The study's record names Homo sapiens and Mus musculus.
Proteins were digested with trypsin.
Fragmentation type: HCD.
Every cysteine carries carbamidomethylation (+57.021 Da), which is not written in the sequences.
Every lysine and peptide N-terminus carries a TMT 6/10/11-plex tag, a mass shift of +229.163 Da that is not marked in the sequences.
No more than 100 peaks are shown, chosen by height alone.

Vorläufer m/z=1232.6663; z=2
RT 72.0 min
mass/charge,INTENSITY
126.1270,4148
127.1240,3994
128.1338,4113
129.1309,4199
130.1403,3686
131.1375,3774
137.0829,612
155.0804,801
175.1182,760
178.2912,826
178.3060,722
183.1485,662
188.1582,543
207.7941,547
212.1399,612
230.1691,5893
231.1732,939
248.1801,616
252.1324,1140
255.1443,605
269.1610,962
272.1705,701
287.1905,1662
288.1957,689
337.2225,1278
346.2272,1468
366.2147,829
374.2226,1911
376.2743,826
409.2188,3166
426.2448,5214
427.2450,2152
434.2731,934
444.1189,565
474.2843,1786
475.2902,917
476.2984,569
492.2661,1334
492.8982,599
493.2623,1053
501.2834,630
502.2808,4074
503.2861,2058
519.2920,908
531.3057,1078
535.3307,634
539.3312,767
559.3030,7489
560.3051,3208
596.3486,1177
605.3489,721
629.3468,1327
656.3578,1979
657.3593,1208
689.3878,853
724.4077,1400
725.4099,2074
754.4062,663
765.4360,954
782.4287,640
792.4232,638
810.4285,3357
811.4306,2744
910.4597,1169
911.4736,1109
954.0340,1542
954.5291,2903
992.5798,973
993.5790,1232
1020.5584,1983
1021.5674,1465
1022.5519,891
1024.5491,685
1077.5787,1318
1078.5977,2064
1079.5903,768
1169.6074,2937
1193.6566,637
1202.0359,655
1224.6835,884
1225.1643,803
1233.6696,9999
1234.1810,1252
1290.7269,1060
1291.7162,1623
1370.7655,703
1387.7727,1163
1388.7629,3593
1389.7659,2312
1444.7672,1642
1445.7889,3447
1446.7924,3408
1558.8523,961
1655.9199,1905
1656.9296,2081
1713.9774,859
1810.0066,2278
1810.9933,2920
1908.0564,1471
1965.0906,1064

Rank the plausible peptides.
GSQGPPGPIGPPGLIGEQGIPGPR, probable

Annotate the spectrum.
126.1270  reporter
127.1240  reporter
128.1338  reporter
129.1309  reporter
130.1403  reporter
131.1375  reporter
155.0804  int(GP)
175.1182  y1
230.1691  tag ion
231.1732  tag ion iso1
252.1324  int(GPP)
255.1443  y2-NH3
272.1705  y2
287.1905  b1
288.1957  b1 iso1
346.2272  a2
374.2226  b2
409.2188  y4-NH3
426.2448  y4
427.2450  y4 iso1
474.2843  a3
475.2902  a3 iso1
502.2808  b3
503.2861  b3 iso1
519.2920  int(PPGPIG)
531.3057  a4
539.3312  y5
559.3030  b4
560.3051  b4 iso1
596.3486  y6
656.3578  b5
657.3593  b5 iso1
724.4077  y7
782.4287  a7
792.4232  b7-H2O
810.4285  b7
811.4306  b7 iso1
910.4597  y9
1020.5584  b9
1021.5674  b9 iso1
1077.5787  b10
1193.6566  y12
1290.7269  y13
1387.7727  y14

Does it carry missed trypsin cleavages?
Missed cleavages: none.

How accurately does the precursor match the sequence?
Error in ppm: -10.4 (calculated m/z 1232.6791).

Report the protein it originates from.
Collagen alpha-3(VI) chain (Col6a3, E9PWQ3, Mus musculus), residues 2225 to 2248.